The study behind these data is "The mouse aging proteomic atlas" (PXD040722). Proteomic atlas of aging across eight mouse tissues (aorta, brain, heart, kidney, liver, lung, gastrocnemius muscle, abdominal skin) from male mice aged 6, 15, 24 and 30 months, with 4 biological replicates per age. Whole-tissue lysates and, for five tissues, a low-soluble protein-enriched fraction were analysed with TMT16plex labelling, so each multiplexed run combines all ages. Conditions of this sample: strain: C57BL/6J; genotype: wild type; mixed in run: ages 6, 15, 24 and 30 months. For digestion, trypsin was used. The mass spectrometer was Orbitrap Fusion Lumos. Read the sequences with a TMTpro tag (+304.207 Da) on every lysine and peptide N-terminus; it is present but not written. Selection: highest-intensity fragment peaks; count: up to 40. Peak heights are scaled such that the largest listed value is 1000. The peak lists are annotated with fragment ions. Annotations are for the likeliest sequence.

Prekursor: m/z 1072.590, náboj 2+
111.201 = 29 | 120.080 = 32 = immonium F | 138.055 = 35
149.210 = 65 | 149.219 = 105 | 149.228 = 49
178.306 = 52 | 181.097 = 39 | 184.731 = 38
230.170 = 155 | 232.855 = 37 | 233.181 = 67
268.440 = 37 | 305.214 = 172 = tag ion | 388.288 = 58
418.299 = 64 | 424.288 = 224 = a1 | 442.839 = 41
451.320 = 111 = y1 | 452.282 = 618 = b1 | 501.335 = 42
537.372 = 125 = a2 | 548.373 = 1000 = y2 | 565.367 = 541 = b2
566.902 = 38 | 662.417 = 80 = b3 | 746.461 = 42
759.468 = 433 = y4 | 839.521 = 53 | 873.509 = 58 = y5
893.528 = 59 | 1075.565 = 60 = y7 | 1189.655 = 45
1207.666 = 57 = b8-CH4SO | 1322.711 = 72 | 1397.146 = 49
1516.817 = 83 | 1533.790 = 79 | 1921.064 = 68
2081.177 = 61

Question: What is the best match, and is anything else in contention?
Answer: {"FLPM[Oxidation]FLSDNPNPK": "99%"}

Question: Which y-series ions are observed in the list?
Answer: y1, y2, y4, y5 and y7.